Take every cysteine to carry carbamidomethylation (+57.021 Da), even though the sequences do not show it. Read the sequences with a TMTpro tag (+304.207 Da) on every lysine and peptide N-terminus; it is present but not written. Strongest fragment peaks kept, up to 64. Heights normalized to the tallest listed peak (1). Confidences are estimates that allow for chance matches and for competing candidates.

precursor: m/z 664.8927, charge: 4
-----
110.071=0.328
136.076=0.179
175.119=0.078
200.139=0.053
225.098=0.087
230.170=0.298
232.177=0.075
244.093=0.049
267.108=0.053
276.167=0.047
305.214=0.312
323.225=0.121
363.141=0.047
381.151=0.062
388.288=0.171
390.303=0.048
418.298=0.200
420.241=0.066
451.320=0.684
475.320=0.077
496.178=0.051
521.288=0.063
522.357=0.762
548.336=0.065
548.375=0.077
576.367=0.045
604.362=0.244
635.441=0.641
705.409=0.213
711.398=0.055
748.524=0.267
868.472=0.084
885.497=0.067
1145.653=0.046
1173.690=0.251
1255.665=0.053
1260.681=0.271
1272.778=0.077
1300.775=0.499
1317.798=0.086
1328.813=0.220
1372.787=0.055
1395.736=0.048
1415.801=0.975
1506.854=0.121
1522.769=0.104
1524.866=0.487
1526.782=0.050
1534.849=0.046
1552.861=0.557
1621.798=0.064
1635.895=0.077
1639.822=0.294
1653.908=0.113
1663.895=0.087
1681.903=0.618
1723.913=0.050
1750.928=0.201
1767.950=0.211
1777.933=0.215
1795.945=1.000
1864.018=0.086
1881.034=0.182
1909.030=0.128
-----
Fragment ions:
mz,ion
451.320,y1
522.357,y2
635.441,y3
748.524,y4
418.298,b1
475.320,b2
604.362,b3
705.409,b4
868.472,b5
1300.775,b6
1415.801,b7
1552.861,b8
1681.903,b9
1795.945,b10
1909.030,b11
1534.849,b8-H2O
1663.895,b9-H2O
1777.933,b10-H2O
390.303,a1
576.367,a3
1272.778,a6
1524.866,a8
1653.908,a9
1767.950,a10
1881.034,a11
244.093,int(EN)
267.108,int(HE)
363.141,int(HEN-H2O)
381.151,int(HEN)
496.178,int(DHEN)
548.336,int(KD)
711.398,int(YKD)
110.071,immonium H
136.076,immonium Y
305.214,cleaved tag
Peptide matches:
1. LGETYKDHENIIIAK: 99%
Modified residues: only the fixed ones | Formula: C102[13C]21H201N23[15N]6O34 | Calculated monoisotopic mass: 2655.5417 Da | Error: -0.0 ppm | Backbone bonds with an ion: 14 of 14 | Protein match: Protein disulfide-isomerase (P4hb, P09103) | Residues: 412-426 | Neutral mass: 2655.542 Da | Order taken from the database: none

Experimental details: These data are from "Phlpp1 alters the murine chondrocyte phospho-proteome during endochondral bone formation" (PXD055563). Organism of origin: Mus musculus. Protease used: trypsin. The instrument in this experiment was Orbitrap Fusion Lumos.